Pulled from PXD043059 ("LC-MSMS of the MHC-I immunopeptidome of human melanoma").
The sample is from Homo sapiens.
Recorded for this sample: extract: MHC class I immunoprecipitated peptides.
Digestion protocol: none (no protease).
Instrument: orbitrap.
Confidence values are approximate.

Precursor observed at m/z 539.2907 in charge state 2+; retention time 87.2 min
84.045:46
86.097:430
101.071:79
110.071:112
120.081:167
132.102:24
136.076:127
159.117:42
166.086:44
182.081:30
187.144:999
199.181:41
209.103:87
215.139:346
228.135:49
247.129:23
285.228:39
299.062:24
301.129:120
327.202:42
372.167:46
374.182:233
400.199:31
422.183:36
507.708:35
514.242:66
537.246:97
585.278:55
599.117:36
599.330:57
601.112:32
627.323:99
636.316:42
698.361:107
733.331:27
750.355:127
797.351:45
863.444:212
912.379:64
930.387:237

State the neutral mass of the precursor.
1076.567 Da; that is (m/z − 1.00728) times 2.

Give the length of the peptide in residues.
9 residues.

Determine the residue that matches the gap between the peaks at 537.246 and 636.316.
It works out to 99.070, which fits valine (V) (residue mass 99.068).

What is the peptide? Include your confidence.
{"TLLNVYHAF": "confident, 99%"}

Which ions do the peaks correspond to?
a2 = 187.14, Imm-L/I = 86.10, b2 = 215.14, y3 = 374.18, y7 = 863.44, Imm-F = 120.08, y6 = 750.36, Imm-Y = 136.08, internal YH = 301.13, Imm-H = 110.07, y4 = 537.25, internal HA = 209.10, internal NVYH = 514.24, internal LN = 228.14, internal YHA = 372.17, y1 = 166.09, y5 = 636.32, internal LNV = 327.20, internal VYH = 400.20, y6-NH3 = 733.33

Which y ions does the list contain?
y1, y3, y4, y5, y6 and y7.

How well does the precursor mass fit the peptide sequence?
The m/z calculates to 539.2900, so the error is +1.3 ppm.

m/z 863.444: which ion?
The ion y7 accounts for m/z 863.444: the last 7 residues (LNVYHAF), charge 1+.

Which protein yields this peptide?
ATP-dependent RNA helicase DHX15 (DHX15, O43143), residues 626 to 634.